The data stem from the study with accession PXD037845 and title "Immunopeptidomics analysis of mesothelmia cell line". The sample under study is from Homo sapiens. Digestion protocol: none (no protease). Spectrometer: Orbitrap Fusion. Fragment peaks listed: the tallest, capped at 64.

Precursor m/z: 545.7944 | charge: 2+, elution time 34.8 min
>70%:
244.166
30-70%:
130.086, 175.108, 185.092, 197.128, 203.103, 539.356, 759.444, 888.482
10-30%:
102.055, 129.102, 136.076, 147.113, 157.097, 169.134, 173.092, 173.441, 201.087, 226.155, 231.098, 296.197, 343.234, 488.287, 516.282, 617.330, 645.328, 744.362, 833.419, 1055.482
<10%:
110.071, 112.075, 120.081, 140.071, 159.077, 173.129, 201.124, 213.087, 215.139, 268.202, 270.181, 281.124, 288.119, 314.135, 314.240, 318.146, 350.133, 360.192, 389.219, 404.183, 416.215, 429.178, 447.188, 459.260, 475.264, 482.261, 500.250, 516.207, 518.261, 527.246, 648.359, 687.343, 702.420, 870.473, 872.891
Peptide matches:
1) TTEGYPVVPK (0.99)
Molecular formula: C50H79N11O16 | Calculated monoisotopic mass: 1089.5706 Da | Matched intensity: 69% | Cleavages seen: 7 of 9 | Protein: Phosphorylase b kinase regulatory subunit beta (PHKB, Q93100)
Identified fragments:
- 147.113: y1 +K
- 244.166: y2 +P
- 343.234: y3 +V
- 539.356: y5 +PV
- 270.181: y5++
- 702.420: y6 +Y
- 759.444: y7 +G
- 888.482: y8 +E
- 203.103: b2 +TT
- 129.102: y1-H2O
- 130.086: y1-NH3
- 226.155: y2-H2O
- 870.473: y8-H2O
- 185.092: b2-H2O
- 314.135: b3-H2O
- 175.108: a2
- 169.134: internal PV-CO
- 197.128: internal PV
- 213.087: internal TE-H2O
- 231.098: internal TE
- 288.119: internal TEG
- 296.197: internal PVV
- 318.146: internal GYP
- 350.133: internal EGY
- 360.192: internal YPV
- 447.188: internal EGYP
- 459.260: internal YPVV
- 102.055: Imm-E
- 136.076: Imm-Y